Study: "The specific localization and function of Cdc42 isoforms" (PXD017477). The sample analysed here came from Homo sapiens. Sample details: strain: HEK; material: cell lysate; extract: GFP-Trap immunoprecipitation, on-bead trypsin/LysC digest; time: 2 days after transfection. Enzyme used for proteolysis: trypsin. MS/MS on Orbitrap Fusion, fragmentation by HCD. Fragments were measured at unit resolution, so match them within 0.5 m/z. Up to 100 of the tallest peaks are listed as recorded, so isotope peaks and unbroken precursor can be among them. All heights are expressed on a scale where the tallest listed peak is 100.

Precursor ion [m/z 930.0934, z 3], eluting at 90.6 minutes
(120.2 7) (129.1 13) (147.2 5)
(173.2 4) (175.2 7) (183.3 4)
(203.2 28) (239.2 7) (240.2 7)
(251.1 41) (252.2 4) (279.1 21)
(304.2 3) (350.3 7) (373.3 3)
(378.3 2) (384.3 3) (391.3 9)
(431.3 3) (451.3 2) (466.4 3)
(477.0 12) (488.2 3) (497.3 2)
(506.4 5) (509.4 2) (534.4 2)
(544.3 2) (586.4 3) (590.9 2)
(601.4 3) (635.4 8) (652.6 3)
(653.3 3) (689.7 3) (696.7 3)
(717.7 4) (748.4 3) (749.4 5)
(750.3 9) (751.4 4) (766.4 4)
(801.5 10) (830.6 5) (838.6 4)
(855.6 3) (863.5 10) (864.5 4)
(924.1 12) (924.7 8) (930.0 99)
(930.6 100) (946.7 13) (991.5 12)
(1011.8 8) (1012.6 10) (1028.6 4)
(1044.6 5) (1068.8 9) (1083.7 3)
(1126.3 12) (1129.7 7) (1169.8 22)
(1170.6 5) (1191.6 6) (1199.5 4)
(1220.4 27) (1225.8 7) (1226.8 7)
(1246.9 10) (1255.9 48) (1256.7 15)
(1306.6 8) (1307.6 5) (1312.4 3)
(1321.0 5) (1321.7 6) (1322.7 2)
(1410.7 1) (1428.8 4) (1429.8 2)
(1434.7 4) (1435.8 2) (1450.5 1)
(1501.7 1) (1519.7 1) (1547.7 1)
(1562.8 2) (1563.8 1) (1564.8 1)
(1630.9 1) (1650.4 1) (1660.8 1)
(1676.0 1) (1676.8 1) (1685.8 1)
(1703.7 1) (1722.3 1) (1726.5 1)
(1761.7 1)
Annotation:
immonium F: 120.2
y1: 175.2
a2: 251.1
b2: 279.1
y2: 304.2
b3: 350.3
y3-H2O: 373.3
y3: 391.3
b4: 451.3
y4-H2O: 488.2
y4: 506.4
y5: 635.4
b6: 653.3
b7-H2O: 748.4
b7-NH3: 749.4
y6: 750.3
y6 13C: 751.4
b7: 766.4
y14(2+): 838.6
y7: 863.5
y7 13C: 864.5
y16(2+): 946.7
y8: 991.5
y18(2+) or b19-H2O(2+): 1068.8
y19(2+): 1126.3
y20(2+): 1169.8
y10: 1191.6
b21(2+): 1199.5
y21(2+): 1220.4
y22-H2O(2+): 1246.9
y22(2+): 1255.9
y11: 1306.6
y23-H2O(2+): 1312.4
y23(2+): 1321.0
y12: 1434.7
y12 13C: 1435.8
y13: 1562.8
y13 13C: 1563.8
y14: 1676.0
Peptide candidates:
  FMATSDLMSELQKDSIQLDEDSER 0.99
Mods: none; Theoretical neutral mass: 2787.2579 Da; Precursor mass error: +0.2 ppm; Intensity explained: 43%; Backbone bonds with an ion: 21 of 23; Protein match: Cullin-associated NEDD8-dissociated protein 2 (CAND2, O75155); Precursor neutral mass: 2787.258 Da